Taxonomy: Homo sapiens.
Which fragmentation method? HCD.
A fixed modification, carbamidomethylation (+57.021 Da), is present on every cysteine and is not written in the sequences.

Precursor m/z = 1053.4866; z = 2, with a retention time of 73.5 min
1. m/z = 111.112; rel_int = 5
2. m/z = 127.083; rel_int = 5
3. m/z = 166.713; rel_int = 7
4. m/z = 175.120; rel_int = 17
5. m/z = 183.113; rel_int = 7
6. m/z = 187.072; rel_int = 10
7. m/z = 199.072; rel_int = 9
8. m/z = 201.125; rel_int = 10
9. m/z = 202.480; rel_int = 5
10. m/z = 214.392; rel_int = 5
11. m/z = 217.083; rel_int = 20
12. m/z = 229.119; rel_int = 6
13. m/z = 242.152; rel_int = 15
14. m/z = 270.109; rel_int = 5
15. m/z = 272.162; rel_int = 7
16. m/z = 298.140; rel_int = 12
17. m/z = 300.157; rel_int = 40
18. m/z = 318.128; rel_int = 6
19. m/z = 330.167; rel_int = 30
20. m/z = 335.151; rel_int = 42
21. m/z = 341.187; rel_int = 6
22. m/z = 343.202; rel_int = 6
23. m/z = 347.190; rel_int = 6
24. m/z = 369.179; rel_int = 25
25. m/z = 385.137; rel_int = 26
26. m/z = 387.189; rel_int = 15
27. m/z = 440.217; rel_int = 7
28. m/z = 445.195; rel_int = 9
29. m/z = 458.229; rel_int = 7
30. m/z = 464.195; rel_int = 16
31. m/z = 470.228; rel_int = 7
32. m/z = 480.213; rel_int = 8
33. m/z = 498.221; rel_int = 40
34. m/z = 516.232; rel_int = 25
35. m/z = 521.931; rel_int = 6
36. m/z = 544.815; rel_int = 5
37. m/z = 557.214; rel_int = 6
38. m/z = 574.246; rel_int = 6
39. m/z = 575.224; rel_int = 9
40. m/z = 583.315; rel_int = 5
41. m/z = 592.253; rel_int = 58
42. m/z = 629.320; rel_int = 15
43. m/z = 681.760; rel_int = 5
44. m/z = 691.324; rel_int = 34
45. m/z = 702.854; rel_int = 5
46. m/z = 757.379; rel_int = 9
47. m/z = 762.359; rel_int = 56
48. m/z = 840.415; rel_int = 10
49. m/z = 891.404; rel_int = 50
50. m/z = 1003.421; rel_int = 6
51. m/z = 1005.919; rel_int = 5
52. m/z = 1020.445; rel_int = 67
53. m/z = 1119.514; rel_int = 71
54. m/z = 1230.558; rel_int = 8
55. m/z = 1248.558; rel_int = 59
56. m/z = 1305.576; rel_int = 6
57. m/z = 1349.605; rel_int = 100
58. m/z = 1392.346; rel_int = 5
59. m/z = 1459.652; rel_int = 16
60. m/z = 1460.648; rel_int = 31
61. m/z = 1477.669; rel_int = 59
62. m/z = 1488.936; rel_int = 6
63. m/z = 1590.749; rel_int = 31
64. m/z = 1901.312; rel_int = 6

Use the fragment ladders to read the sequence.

The neutral mass is 2104.959 Da for the 2+ precursor at m/z 1053.4866.

Reading the y ions from the C-terminus, with water plus a proton (19.018) as the start:
y1 175.120: +156.102 = R
y2 335.151: +160.031 = C(+57.02)
y3 464.195: +129.044 = E
y4 592.253: +128.058 = Q
y5 691.324: +99.071 = V
y6 762.359: +71.035 = A
y7 891.404: +129.045 = E
y8 1020.445: +129.041 = E
y9 1119.514: +99.069 = V
y10 1248.558: +129.044 = E
y11 1349.605: +101.047 = T
y12 1477.669: +128.064 = Q
y13 1590.749: +113.080 = L/I
How far from the last y ion to MH+? 515.22 = a gap, not read here

b series, N-terminal end first, starting from the mass of a proton (1.007):
b? 187.072: +186.065 = tentatively W, or A + D, or E + G, order unknown
b? 300.157: +113.085 = L/I
b? 387.189: +87.032 = S
b? 516.232: +129.043 = possibly E
b? 629.320: +113.088 = L/I
b? 757.379: +128.059 = Q

Sequence with mass gaps: (186.065 Da)LS(129.043 Da)LQTEVEEAVQECR. L stands for leucine or isoleucine, which have the same mass.

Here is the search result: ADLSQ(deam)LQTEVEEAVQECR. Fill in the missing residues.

186.065 = AD (calculated 186.064)
129.043 = Q(deam) (calculated 129.043)
The peptide's calculated mass is 2104.958 Da.

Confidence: 99%
Annotation: {"y11": 1349.61, "y9": 1119.51, "y8": 1020.45, "y10": 1248.56, "y12": 1477.67, "y4": 592.25, "y6": 762.36, "y7": 891.40, "y2": 335.15, "b5-18": 498.22, "b3": 300.16, "y5": 691.32, "y13": 1590.75, "y12-17": 1460.65, "internal-LSQ(deam)": 330.17, "b5": 516.23, "b4-18": 369.18, "internal-SQ(deam)": 217.08, "y1": 175.12, "y3": 464.20, "y12-18": 1459.65, "b4": 387.19, "internal-LQ": 242.15, "b6": 629.32, "internal-LS": 201.13, "b8-18": 840.42, "b2": 187.07, "b7": 757.38, "internal-DLSQ(deam)": 445.20, "y4-17": 575.22, "internal-SQ(deam)-18": 199.07, "y10-18": 1230.56, "a3": 272.16, "internal-LS-18": 183.11, "internal-SQ(deam)LQ": 458.23, "y2-17": 318.13, "y4-18": 574.25, "internal-DL": 229.12, "y8-17": 1003.42}